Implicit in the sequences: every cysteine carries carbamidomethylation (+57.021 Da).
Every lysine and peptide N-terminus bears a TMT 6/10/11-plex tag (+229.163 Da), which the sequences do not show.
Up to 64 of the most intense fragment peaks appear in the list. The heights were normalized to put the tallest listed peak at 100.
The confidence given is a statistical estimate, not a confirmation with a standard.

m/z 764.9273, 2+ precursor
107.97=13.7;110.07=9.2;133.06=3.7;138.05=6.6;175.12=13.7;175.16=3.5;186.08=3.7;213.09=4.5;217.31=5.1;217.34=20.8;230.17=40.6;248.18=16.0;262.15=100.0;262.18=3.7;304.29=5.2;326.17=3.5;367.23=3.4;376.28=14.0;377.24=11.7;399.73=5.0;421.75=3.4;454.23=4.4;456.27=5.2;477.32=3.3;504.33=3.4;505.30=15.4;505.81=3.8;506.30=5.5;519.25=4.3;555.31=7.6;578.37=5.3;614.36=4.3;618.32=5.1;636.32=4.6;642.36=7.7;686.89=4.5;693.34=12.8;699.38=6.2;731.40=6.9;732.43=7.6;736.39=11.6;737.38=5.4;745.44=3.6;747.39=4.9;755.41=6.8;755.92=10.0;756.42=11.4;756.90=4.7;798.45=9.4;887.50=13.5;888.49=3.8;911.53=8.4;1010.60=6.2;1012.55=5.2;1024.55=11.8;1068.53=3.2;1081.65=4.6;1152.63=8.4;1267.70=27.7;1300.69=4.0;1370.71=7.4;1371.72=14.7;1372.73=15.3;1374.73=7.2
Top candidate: FQHGVIVAADSR
Conf.: near certain, 99%
Molecular formula: C65[13C]4H110N19[15N]O19
Theoretical neutral mass: 1527.8361 Da
Error: +2.6 ppm
Explained intensity: 56%
Bond coverage: 10 of 11
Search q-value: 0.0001
Protein: Proteasome subunit beta type-5 (Psmb5, P28075)
Taxon: Rattus norvegicus
Order not fixed by the main ion series: A9-D10
Ion assignments:
107.97=13.7 <none>;110.07=9.2 <immonium H>;133.06=3.7 <none>;138.05=6.6 <none>;175.12=13.7 <y1>;175.16=3.5 <none>;186.08=3.7 <none>;213.09=4.5 <none>;217.31=5.1 <none>;217.34=20.8 <none>;230.17=40.6 <cleaved tag>;248.18=16.0 <none>;262.15=100.0 <y2>;262.18=3.7 <none>;304.29=5.2 <none>;326.17=3.5 <none>;367.23=3.4 <none>;376.28=14.0 <none>;377.24=11.7 <b1>;399.73=5.0 <none>;421.75=3.4 <none>;454.23=4.4 <none>;456.27=5.2 <b6²⁺>;477.32=3.3 <none>;504.33=3.4 <none>;505.30=15.4 <b2>;505.81=3.8 <b7²⁺>;506.30=5.5 <none>;519.25=4.3 <y5>;555.31=7.6 <none>;578.37=5.3 <none>;614.36=4.3 <a3>;618.32=5.1 <y6>;636.32=4.6 <none>;642.36=7.7 <b3>;686.89=4.5 <none>;693.34=12.8 <none>;699.38=6.2 <b4>;731.40=6.9 <y7>;732.43=7.6 <none>;736.39=11.6 <none>;737.38=5.4 <none>;745.44=3.6 <none>;747.39=4.9 <none>;755.41=6.8 <none>;755.92=10.0 <precursor-H2O²⁺>;756.42=11.4 <precursor-NH3²⁺>;756.90=4.7 <none>;798.45=9.4 <b5>;887.50=13.5 <y9>;888.49=3.8 <none>;911.53=8.4 <b6>;1010.60=6.2 <b7>;1012.55=5.2 <none>;1024.55=11.8 <y10>;1068.53=3.2 <none>;1081.65=4.6 <b8>;1152.63=8.4 <y11>;1267.70=27.7 <b10>;1300.69=4.0 <none>;1370.71=7.4 <none>;1371.72=14.7 <none>;1372.73=15.3 <none>;1374.73=7.2 <none>

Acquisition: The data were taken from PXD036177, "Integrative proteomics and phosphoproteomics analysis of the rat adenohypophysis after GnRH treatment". The sample was sourced from Rattus norvegicus. The sample: material: adenohypophysis; multiplexed conditions: negative control and GnRH (gonadorelin) treated. The digesting enzyme was trypsin. MS instrument: Q Exactive HF | fragmentation: HCD.